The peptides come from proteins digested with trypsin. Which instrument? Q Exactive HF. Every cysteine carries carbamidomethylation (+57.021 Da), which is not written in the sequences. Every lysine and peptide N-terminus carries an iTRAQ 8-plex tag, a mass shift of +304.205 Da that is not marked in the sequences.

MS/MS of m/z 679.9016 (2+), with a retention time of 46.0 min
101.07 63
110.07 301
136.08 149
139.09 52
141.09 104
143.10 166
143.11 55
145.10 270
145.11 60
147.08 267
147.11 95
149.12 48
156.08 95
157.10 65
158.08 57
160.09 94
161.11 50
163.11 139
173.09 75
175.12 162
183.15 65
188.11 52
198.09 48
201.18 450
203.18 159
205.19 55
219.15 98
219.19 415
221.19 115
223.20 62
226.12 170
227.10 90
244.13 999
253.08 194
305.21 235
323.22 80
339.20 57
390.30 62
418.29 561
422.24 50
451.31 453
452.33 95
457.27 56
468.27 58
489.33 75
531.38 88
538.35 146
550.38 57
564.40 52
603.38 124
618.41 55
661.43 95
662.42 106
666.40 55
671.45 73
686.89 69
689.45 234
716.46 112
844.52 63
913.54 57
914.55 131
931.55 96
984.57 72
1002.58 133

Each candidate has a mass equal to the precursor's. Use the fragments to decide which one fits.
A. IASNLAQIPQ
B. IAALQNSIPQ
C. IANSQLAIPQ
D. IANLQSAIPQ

Choice D, IANLQSAIPQ. Number of matched b and y ions: 5 for A, 5 for B, 7 for C and 9 for D.

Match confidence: near certain, 99%
Peak identities:
- 101.07: imm Q
- 147.08: y1
- 226.12: y2-H2O
- 227.10: y2-NH3
- 244.13: y2
- 339.20: y3-H2O
- 390.30: a1
- 418.29: b1
- 489.33: b2
- 603.38: b3
- 716.46: b4
- 844.52: b5
- 913.54: b6-H2O
- 931.55: b6
- 984.57: b7-H2O
- 1002.58: b7